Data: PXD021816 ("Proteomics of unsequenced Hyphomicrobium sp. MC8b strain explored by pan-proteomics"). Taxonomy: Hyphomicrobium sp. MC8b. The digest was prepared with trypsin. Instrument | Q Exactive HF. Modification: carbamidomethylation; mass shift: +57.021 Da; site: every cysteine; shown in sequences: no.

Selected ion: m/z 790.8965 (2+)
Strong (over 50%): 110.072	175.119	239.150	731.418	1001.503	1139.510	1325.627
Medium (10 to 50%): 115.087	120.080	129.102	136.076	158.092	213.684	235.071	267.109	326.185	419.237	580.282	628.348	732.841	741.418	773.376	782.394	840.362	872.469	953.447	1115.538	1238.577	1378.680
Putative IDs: {"VRSVGELMENQYR": 0.99}
PTMs: none | Monoisotopic mass: 1579.7777 Da | Explained intensity: 61% | Backbone bonds with an ion: 9 of 12 | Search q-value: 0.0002 | Observed mass: 1579.778 Da | Order taken from the database: V1-R2, G5-E6, Q11-Y12
Explained peaks: 136.08 -> immonium Y, 158.09 -> y1-NH3, 175.12 -> y1, 239.15 -> b2-NH3, 326.19 -> b3-NH3, 580.28 -> y4, 628.35 -> b6, 732.84 -> y12-NH3++, 741.42 -> b7, 840.36 -> y6, 872.47 -> b8, 953.45 -> y7, 1001.50 -> b9, 1115.54 -> b10, 1139.51 -> y9, 1238.58 -> y10, 1325.63 -> y11